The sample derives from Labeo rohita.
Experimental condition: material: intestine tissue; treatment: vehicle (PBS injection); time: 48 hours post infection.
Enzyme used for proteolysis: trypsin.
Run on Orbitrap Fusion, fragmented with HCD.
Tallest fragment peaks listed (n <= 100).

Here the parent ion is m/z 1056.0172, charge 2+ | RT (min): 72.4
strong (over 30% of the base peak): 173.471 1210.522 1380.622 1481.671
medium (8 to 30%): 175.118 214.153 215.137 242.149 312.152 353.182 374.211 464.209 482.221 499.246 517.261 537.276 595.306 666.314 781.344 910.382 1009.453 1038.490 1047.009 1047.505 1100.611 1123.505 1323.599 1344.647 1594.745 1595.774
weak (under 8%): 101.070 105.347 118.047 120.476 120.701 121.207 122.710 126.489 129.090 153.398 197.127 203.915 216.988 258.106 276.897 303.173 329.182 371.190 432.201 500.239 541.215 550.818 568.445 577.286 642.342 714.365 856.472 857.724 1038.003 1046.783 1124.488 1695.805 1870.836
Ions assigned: 101.07 a1, 175.12 y1, 197.13 int TL-H2O, 214.15 a2, 215.14 int TL, 242.15 b2, 303.17 y2, 312.15 b3-NH3, 329.18 b3, 374.21 y3, 499.25 b5-H2O, 500.24 b5-NH3, 517.26 b5, 537.28 y4, 666.31 y5, 714.37 b7-NH3, 781.34 y6, 910.38 y7, 1009.45 y8, 1047.01 precursor-H2O^2, 1047.51 precursor-NH3^2, 1123.51 y9, 1210.52 y10, 1323.60 y11, 1380.62 y12, 1481.67 y13, 1594.75 y14, 1695.81 y15
Best hit: QLSSTLTGLSNVEDEYAQR (99%)
Monoisotopic mass: 2110.0178 Da | Bond coverage: 17 of 18 | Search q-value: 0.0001 | From protein: Ras GTPase-activating IQGAP1 (ROHU_024704, A0A498MM11) | Species: Labeo rohita